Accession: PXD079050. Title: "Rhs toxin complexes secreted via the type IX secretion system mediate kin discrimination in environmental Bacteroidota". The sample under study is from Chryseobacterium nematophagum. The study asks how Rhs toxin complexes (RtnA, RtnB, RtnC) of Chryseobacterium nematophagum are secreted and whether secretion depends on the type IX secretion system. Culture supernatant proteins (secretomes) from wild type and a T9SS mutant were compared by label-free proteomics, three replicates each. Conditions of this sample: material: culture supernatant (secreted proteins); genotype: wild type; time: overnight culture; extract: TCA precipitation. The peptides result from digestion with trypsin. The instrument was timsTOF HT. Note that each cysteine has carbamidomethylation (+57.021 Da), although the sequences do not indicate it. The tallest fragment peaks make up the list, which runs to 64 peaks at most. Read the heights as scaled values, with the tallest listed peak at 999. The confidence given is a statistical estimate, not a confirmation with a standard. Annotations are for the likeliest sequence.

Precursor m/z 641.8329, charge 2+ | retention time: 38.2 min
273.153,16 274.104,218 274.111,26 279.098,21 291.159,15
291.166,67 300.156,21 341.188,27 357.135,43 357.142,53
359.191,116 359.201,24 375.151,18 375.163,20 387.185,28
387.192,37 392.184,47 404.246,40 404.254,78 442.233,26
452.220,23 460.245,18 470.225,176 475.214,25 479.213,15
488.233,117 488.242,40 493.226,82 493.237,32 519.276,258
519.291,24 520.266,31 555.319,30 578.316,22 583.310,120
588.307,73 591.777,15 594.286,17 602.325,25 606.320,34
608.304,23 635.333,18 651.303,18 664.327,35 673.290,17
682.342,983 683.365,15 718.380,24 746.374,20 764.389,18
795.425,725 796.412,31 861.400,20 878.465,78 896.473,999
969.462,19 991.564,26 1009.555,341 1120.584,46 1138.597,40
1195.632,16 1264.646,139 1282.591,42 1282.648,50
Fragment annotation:
- 273.153: y3-H2O+
- 274.104: b3+
- 279.098: int(YD)
- 291.166: y3+
- 300.156: int(GEI)
- 359.191: a4+
- 387.185: b4+
- 392.184: int(IYD)
- 404.254: y4+
- 470.225: b5-H2O+
- 479.213: int(YDIS)
- 488.233: b5+
- 493.226: int(TIYD)
- 519.276: y5+
- 583.310: b6-H2O+
- 664.327: y6-H2O+
- 682.342: y6+
- 746.374: b7-H2O+
- 764.389: b7+
- 795.425: y7+
- 861.400: b8-H2O+
- 878.465: y8-H2O+
- 896.473: y8+
- 1009.555: y9+
- 1120.584: y10-H2O+
- 1138.597: y10+
- 1195.632: y11+
- 1282.648: prec+
Possible sequences:
  SGEITIYDISGK: 0.99
PTMs: none
Theoretical neutral mass: 1281.6452 Da
Matched intensity: 81%
Cleavages seen: 9 of 11
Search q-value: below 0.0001
Source protein: T9SS C-terminal target domain-containing protein (D1632_01235, A0A3M7LGC4)
Species: Chryseobacterium nematophagum
Neutral mass: 1281.651 Da